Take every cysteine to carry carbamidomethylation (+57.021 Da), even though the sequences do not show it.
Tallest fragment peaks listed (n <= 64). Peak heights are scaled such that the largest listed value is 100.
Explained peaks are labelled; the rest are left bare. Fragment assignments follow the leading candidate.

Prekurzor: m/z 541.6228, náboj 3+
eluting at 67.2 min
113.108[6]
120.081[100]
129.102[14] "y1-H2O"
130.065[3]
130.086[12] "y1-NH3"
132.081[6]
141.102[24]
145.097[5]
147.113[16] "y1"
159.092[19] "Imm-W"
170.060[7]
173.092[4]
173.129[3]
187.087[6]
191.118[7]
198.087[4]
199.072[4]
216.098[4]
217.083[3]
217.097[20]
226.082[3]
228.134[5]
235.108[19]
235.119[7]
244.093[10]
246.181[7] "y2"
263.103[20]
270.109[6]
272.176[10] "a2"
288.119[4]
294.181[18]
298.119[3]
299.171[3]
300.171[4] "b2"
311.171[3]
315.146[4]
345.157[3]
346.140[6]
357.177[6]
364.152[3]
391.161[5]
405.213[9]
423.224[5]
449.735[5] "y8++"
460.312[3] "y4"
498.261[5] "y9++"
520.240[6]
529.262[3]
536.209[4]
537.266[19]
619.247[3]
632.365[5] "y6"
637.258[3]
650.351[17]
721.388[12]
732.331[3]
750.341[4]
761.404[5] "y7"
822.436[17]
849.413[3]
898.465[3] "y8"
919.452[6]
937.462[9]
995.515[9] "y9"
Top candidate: IWQSLPHEGDTIVK [confident]
Modifications: none; Elemental formula: C74H115N19O22; Monoisotopic mass: 1621.8464 Da; Matched intensity: 20%; Bond coverage: 8 of 13; Source protein: Valine--tRNA ligase (valS, Q931Q1); Protein positions: 691-704; Protein's organism: Staphylococcus aureus; Observed mass: 1621.847 Da; Order not fixed by the main ion series: I1-W2, Q3-L5, G9-D10, T11-I12

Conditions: This sample is of Staphylococcus aureus origin. For digestion, trypsin was used. Instrument: Q Exactive HF.